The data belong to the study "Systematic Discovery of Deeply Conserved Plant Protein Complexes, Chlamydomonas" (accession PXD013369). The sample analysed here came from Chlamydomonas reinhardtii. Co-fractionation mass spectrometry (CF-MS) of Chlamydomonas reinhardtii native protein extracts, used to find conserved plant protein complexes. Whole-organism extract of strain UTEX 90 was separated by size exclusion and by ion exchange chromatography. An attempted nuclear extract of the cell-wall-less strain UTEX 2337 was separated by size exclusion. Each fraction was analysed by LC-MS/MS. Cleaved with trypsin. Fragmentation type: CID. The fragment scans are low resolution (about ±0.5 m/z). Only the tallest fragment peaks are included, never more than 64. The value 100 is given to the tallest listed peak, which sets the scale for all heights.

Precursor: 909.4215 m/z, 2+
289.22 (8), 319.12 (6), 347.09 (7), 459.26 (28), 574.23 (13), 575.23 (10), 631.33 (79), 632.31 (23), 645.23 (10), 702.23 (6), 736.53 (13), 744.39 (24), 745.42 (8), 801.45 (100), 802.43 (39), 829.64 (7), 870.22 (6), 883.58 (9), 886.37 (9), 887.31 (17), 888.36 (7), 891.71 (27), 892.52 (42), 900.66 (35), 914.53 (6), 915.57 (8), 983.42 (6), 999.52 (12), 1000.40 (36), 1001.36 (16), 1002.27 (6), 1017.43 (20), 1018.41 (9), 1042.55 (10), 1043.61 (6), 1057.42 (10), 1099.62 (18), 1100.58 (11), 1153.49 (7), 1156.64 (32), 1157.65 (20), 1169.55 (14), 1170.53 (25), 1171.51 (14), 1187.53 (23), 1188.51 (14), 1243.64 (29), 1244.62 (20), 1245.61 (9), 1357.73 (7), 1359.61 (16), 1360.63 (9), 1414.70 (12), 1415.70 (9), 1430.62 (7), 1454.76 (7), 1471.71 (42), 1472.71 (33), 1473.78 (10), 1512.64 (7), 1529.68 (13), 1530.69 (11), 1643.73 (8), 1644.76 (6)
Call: C(+57.02)WGGNSGGQLGLGDAVNR [0.99]
Modifications: carbamidomethylation on C1
Formula: C74H116N26O26S
Monoisotopic mass: 1816.8275 Da
Precursor mass error: +0.5 ppm
Cleavages seen: 17 of 17
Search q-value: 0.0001
Taxon: Chlamydomonas reinhardtii
Precursor neutral mass: 1816.828 Da
Residues whose order the peaks leave open: none
Identified fragments:
289.22 8 y2
319.12 6 a2
347.09 7 b2
459.26 28 y4
574.23 13 y5
575.23 10 b5
631.33 79 y6
632.31 23 y6 M+1
645.23 10 b6-NH3
702.23 6 b7-NH3
736.53 13 y16++
744.39 24 y7
745.42 8 y7 M+1
801.45 100 y8
802.43 39 y8 M+1
829.64 7 y17++
870.22 6 unknown
883.58 9 unknown
886.37 9 b9-H2O
887.31 17 b9-NH3
888.36 7 b9-NH3 M+1
891.71 27 unknown
892.52 42 unknown
900.66 35 parent-H2O++
914.53 6 y9
915.57 8 unknown
983.42 6 unknown
999.52 12 b10-H2O
1000.40 36 b10-NH3
1001.36 16 b10-NH3 M+1
1002.27 6 unknown
1017.43 20 b10
1018.41 9 b10 M+1
1042.55 10 y10
1043.61 6 y10 M+1
1057.42 10 b11-NH3
1099.62 18 y11
1100.58 11 y11 M+1
1153.49 7 unknown
1156.64 32 y12
1157.65 20 y12 M+1
1169.55 14 b12-H2O
1170.53 25 b12-NH3
1171.51 14 b12-NH3 M+1
1187.53 23 b12
1188.51 14 b12 M+1
1243.64 29 y13
1244.62 20 unknown
1245.61 9 unknown
1357.73 7 y14
1359.61 16 b14
1360.63 9 b14 M+1
1414.70 12 y15
1415.70 9 y15 M+1
1430.62 7 b15
1454.76 7 y16-NH3
1471.71 42 y16
1472.71 33 y16 M+1
1473.78 10 unknown
1512.64 7 b16-NH3
1529.68 13 b16
1530.69 11 b16 M+1
1643.73 8 b17
1644.76 6 b17 M+1